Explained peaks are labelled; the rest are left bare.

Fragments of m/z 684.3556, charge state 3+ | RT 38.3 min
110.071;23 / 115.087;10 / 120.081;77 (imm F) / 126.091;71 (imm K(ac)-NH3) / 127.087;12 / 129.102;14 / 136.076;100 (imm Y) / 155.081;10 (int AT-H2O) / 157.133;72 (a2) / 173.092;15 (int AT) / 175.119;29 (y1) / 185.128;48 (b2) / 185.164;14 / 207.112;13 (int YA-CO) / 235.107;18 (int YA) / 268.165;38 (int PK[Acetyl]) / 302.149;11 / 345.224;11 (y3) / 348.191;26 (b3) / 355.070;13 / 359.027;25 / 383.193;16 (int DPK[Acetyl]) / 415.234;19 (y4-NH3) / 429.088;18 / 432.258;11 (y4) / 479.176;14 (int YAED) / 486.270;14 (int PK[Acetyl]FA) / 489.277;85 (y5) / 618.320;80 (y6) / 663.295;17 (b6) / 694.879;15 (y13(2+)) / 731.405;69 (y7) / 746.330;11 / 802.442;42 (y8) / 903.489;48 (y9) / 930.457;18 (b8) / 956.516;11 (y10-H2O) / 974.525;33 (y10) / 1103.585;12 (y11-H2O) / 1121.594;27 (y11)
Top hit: ALYAEDPK[Acetyl]FATALEGSGLR (very strong, 99%)
PTMs: acetylation on K8
Elemental formula: C92H143N23O30
Calculated monoisotopic mass: 2050.0371 Da
Precursor mass error: +3.8 ppm
Backbone bonds with an ion: 13 of 18
Order not fixed by the main ion series: A1-L2, A4-D6, P7-K8, G17-L18

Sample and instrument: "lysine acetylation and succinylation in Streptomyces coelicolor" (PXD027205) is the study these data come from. Species sampled: Streptomyces coelicolor. The study maps lysine acetylation and succinylation in Streptomyces coelicolor and tests how deleting the sirtuin-type deacylases CobB1 and CobB2 changes them. Wild type was profiled for the acetylome, and wild type, ∆SccobB1 and ∆SccobB2 were quantified in three biological replicates after antibody enrichment of acetylated or succinylated peptides. Mycelium from TSB with 50 mM glucose was lysed in urea buffer with deacetylase inhibitors, TCA-precipitated and trypsin-digested. Acetyl- or succinyl-lysine peptides were enriched with antibody beads and run by nanoLC-MS/MS, data-dependent top 20, on a Q Exactive Orbitrap. Sample conditions: strain: M145; material: mycelium cells; medium: TSB with 50 mM glucose; time: log phase, 2 days. Enzyme: trypsin. Recorded with HCD fragmentation (instrument: Q Exactive HF-X).